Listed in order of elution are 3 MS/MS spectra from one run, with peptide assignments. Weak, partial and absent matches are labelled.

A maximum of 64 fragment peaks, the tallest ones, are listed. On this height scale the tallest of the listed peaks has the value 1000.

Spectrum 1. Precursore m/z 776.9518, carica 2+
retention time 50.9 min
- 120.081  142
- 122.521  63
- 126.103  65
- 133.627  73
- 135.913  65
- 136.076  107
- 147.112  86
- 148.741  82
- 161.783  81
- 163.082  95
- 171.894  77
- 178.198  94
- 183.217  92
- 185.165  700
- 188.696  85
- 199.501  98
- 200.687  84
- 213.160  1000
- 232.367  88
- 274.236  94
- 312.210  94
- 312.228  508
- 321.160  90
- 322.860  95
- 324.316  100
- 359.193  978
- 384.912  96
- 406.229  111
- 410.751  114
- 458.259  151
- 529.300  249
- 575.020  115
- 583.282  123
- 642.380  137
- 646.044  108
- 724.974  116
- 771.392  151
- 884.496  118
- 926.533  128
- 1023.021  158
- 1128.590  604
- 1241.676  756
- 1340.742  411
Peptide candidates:
1. VLVLDSGNLIAVPDK [very strong, 99%]
Formula: C70H121N17O22
Marked peaks:
| m/z | ion |
|---|---|
| 147.112 | y1 |
| 185.165 | a2 |
| 213.160 | b2 |
| 312.228 | b3 |
| 359.193 | y3 |
| 458.259 | y4 |
| 529.300 | y5 |
| 642.380 | y6 |
| 926.533 | y9 |
| 1128.590 | y11 |
| 1241.676 | y12 |
| 1340.742 | y13 |

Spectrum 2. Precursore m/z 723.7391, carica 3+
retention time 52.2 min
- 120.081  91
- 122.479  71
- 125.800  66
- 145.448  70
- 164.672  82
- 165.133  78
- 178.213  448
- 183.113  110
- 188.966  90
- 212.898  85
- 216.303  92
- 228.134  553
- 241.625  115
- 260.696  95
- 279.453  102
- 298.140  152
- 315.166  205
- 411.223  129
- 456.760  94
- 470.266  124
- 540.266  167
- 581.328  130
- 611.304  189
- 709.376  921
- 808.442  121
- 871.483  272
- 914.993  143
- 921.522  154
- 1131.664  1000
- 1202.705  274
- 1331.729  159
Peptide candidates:
1. GAVISPAELEAPILVPHTAQR [strong, 90%]
Formula: C97H161N27O29
Marked peaks:
| m/z | ion |
|---|---|
| 228.134 | b3 |
| 298.140 | internal PAE |
| 411.223 | internal PAEL |
| 540.266 | internal PAELE |
| 611.304 | internal PAELEA |
| 709.376 | y6 |
| 808.442 | y7 |
| 871.483 | y16++ |
| 914.993 | y17++ |
| 921.522 | y8 |
| 1131.664 | y10 |
| 1202.705 | y11 |
| 1331.729 | y12 |

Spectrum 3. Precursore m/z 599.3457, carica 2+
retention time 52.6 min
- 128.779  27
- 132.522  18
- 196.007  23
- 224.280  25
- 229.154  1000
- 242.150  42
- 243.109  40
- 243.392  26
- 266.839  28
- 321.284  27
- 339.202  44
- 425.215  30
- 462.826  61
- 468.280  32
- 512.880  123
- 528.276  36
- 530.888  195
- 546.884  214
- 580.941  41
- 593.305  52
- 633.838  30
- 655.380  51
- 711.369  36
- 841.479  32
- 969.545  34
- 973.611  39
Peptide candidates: no reliable match

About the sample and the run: Organisms in this study: Homo sapiens and Rattus norvegicus. The study asks whether O-GlcNAcylation regulates stress granule formation in cardiomyocytes through the stress granule scaffold G3BP1. EGFP-tagged human G3BP1 was expressed in rat H9c2 cardiac cells, affinity purified, and the gel band was analysed by LC-MS/MS to map O-GlcNAc sites. Proteolysis was carried out with trypsin. Fragmentation by HCD; spectra measured on Orbitrap Fusion Lumos.